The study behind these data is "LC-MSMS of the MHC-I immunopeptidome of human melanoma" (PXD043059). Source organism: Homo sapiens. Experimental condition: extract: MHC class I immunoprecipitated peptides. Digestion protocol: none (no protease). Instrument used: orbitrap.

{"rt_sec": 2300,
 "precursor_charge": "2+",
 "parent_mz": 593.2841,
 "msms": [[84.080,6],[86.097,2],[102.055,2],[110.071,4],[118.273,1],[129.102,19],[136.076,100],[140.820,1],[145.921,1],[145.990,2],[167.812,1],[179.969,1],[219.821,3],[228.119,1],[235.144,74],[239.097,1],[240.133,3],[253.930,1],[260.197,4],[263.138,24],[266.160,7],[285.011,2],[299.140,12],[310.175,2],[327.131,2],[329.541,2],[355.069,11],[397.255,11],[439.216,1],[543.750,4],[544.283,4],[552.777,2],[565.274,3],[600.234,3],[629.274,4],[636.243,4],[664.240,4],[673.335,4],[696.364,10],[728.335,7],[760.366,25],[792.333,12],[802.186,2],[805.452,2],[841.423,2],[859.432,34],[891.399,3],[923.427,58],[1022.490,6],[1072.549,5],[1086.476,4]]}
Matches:
1. VYYSEM[+15.9949]HKI - 99%
PTMs: oxidation on M6; Theoretical neutral mass: 1184.5536 Da; Error: +0.0 ppm; Cleavages seen: 7 of 8; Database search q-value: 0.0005; Protein: Bridging integrator 3 (BIN3, Q9NQY0); Protein positions: 207-215; Neutral mass: 1184.554 Da
Interpreted peaks: Imm-K-NH3 = 84.080; Imm-L/I = 86.097; Imm-E = 102.055; Imm-H = 110.071; Imm-Y = 136.076; a2 = 235.144; y2 = 260.197; b2 = 263.138; int(HK) = 266.160; int(YY-CO) = 299.140; int(YY) = 327.131; y3 = 397.255; y8++ = 543.750; y4 = 544.283; y5 = 673.335; y6-CH4SO = 696.364; y6 = 760.366; y7-CH4SO = 859.432; y7 = 923.427; y8-CH4SO = 1022.490; y8 = 1086.476